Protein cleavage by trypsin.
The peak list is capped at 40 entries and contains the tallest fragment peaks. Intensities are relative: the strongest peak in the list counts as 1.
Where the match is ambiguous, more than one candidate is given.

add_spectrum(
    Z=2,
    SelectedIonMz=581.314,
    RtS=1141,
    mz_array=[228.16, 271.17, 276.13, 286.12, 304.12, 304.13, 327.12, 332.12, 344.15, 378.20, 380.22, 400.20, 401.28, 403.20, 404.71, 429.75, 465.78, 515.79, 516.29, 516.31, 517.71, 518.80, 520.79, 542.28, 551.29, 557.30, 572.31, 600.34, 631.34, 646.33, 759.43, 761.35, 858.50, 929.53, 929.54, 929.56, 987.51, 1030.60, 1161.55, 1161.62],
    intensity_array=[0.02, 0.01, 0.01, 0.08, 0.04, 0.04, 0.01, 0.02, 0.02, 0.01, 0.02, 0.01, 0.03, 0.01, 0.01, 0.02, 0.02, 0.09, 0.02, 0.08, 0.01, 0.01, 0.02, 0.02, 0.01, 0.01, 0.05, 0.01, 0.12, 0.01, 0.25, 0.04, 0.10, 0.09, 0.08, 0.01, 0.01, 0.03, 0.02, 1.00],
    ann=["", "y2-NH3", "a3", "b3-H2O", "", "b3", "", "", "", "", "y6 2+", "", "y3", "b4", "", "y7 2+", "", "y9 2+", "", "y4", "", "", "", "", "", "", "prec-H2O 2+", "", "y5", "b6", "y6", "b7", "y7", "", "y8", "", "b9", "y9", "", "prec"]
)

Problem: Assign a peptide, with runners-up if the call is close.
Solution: MTAVKDDLIR
Assignment confidence: 0.99

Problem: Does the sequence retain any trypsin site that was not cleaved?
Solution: The number of missed sites is 1: after K5.

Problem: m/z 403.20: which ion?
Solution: m/z 403.20 is labelled b4, which refers to the first 4 residues (MTAV), charge 1+.

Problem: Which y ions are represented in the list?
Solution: y3, y4, y5, y6, y7, y8 and y9.